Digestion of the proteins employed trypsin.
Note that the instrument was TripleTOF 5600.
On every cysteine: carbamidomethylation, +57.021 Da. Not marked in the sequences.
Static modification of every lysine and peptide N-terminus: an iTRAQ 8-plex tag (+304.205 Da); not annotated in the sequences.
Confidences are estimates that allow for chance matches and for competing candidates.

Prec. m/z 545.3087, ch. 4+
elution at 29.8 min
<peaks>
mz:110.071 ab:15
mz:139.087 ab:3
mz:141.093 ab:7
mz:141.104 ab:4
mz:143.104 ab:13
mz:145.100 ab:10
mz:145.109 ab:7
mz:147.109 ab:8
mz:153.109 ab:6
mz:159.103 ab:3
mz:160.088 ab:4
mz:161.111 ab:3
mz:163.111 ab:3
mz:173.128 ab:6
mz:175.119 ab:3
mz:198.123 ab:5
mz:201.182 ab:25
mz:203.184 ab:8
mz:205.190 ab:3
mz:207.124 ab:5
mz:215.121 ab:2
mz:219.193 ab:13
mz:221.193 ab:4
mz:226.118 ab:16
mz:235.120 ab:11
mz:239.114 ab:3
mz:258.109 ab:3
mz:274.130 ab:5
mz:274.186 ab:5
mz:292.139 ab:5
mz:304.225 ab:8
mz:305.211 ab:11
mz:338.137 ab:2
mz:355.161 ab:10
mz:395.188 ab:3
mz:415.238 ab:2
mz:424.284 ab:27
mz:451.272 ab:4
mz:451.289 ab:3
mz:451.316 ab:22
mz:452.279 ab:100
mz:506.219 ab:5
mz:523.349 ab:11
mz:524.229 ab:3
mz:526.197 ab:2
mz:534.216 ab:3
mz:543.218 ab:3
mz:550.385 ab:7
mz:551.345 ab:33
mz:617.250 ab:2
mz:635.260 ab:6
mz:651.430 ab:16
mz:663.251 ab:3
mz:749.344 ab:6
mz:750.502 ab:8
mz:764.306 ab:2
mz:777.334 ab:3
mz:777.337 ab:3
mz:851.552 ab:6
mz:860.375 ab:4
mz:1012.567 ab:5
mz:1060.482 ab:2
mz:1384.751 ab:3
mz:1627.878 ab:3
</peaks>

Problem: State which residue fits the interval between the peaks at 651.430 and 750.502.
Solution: The step is 99.072; valine (V) has residue mass 99.068 and matches it.

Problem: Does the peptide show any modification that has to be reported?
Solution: Modifications to report: none.

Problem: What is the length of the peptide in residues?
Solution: It has 14 residues.

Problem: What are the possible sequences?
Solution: FVPQEMGPHTVTVK
Match confidence: 99%

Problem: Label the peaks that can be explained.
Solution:
imm(H) 110.071
int(PQ-CO) 198.123
int(PH-CO) 207.124
int(PQ) 226.118
int(PH) 235.120
int(HT) 239.114
int(QE) 258.109
int(GPH) 292.139
tag ion 305.211
int(PQE) 355.161
a1 424.284
y1 451.316
b1 452.279
a2 523.349
int(PQEMG) 543.218
y2 550.385
b2 551.345
y3 651.430
y4 750.502
y5 851.552
y10-H2O 1384.751
y12 1627.878

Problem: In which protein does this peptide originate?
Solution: Filamin-C (Flnc, Q8VHX6), residues 2279 to 2292.

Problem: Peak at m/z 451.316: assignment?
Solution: The peak at m/z 451.316 is the ion y1, which here means the last residue (K), charge 1+.

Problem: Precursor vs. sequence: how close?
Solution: Theory gives m/z 545.3105; the error is then -3.3 ppm.